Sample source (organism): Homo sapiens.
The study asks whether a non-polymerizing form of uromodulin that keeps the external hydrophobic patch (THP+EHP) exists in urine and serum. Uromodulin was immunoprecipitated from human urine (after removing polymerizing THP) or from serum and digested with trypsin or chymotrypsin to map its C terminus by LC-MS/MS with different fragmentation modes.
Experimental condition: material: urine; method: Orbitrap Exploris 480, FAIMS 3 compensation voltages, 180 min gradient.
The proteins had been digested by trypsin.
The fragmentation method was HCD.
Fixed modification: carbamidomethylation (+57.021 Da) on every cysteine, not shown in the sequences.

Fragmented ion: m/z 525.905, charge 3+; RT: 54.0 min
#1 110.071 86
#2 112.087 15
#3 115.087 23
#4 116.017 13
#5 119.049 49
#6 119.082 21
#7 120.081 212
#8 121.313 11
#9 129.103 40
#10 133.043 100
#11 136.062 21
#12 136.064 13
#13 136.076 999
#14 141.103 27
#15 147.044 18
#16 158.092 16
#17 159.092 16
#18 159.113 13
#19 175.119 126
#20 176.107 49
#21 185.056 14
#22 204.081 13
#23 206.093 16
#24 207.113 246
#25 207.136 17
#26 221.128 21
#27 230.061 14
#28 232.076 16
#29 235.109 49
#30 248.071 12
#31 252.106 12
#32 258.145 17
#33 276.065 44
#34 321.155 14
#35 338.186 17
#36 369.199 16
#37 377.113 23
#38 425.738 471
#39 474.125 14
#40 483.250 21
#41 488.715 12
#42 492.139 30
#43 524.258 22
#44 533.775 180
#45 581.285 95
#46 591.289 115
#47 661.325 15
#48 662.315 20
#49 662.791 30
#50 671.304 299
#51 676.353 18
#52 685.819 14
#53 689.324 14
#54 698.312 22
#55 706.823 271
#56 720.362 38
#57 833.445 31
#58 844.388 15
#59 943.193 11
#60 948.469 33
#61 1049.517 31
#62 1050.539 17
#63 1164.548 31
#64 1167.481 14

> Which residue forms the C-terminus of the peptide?
R, arginine.

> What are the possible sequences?
YACDTDLRGWYR (near certain, 99%)

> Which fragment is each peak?
136.08 [imm(Y)] | 425.74 [y6 2+] | 671.30 [y10 2+] | 706.82 [y11 2+] | 207.11 [a2] | 533.78 [y8 2+] | 175.12 [y1] | 591.29 [y9 2+] | 133.04 [imm(C(cam))] | 581.29 [y4] | 235.11 [b2] | 276.07 [int(CD)] | 720.36 [y5-NH3] | 948.47 [y7-NH3] | 1164.55 [y9-NH3] | 1049.52 [y8-NH3] | 833.45 [y6-NH3] | 662.79 [y10-NH3 2+] | 492.14 [int(CDTD)] | 377.11 [int(CDT)] | 524.26 [y3] | 698.31 [y11-NH3 2+] | 483.25 [y7 2+] | 338.19 [y2] | 232.08 [int(AC)] | 158.09 [y1-NH3] | 159.09 [imm(W)] | 369.20 [y5 2+] | 112.09 [imm(R-NH3)] | 321.16 [y2-NH3] | 204.08 [int(AC-CO)] | 248.07 [int(CD-CO)]

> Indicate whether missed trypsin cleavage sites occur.
Missed cleavages: 1; C-terminal to R8.

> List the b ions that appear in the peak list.
b2.